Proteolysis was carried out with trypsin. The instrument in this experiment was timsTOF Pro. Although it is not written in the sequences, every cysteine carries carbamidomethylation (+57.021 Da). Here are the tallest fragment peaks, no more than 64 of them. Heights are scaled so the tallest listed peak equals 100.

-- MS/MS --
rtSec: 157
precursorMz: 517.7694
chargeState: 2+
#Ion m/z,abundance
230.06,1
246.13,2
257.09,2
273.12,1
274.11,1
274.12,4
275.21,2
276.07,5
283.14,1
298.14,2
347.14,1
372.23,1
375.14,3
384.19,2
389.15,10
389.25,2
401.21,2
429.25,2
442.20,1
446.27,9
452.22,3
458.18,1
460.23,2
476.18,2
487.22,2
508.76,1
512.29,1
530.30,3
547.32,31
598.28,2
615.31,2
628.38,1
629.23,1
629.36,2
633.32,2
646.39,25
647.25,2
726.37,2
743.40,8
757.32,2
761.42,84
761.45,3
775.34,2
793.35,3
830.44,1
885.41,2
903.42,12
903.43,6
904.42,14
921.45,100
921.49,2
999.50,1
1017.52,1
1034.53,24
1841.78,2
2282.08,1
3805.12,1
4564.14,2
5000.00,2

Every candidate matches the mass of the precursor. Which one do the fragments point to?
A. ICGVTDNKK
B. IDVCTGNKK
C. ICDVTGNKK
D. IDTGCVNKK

Answer: C (ICDVTGNKK). b and y ions with a match: 5 for A, 5 for B, 9 for C and 3 for D.

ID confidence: 99%
What each peak is:
275.21 → y2+
389.25 → y3+
446.27 → y4+
547.32 → y5+
646.39 → y6+
761.42 → y7+
921.45 → y8+
274.12 → b2+
389.15 → b3+
372.23 → y3-NH3+
429.25 → y4-NH3+
530.30 → y5-NH3+
628.38 → y6-H2O+
629.36 → y6-NH3+
904.42 → y8-NH3+
452.22 → y8-H2O++
246.13 → a2+
508.76 → p-H2O++
1034.53 → p+
273.12 → internal-TGN
276.07 → internal-CD
375.14 → internal-CDV
401.21 → internal-TGNK
476.18 → internal-CDVT